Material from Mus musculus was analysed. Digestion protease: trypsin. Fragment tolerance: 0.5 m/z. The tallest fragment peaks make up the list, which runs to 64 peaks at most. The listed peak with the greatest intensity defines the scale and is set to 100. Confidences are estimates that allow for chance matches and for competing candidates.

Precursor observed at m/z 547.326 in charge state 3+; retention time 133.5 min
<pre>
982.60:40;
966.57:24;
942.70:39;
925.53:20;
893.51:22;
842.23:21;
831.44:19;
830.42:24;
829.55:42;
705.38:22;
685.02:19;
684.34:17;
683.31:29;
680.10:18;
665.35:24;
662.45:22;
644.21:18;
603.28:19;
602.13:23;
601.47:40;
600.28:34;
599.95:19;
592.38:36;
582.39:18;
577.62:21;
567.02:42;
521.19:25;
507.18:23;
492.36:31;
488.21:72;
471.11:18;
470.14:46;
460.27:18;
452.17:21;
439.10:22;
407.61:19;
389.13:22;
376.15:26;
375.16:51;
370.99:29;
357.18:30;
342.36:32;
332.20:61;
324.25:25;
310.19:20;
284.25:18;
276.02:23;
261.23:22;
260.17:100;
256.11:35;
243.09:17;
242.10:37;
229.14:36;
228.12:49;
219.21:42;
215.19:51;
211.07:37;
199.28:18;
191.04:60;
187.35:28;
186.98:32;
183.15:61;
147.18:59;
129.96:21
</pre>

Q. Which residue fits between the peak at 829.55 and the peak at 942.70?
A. For a gap of 113.15, the match is leucine or isoleucine (L/I), with residue mass 113.08.

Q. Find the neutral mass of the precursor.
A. Neutral mass = 3 × (m/z − 1.00728) = 1638.956 Da.

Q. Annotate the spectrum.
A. y1+ +K (147.18) | y2+ +I (260.17) | y3+ +D (375.16) | y5+ +IL (601.47) | y7+ +NN (829.55) | y8+ +L (942.70) | b2+ +LT (215.19) | b4+ +SS (389.13) | b9+ (925.53) | b3-H2O+ (284.25) | y4+ or b5+ (488.21) | y7+ 13C (830.42)

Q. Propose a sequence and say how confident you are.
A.
1. LTSSVPLLNNILDIK: 0.99

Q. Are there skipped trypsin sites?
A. None present.

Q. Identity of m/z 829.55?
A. The signal at m/z 829.55 corresponds to y7+, namely the last 7 residues (NNILDIK), charge 1+.

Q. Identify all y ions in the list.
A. y1, y2, y3, y5, y7 and y8.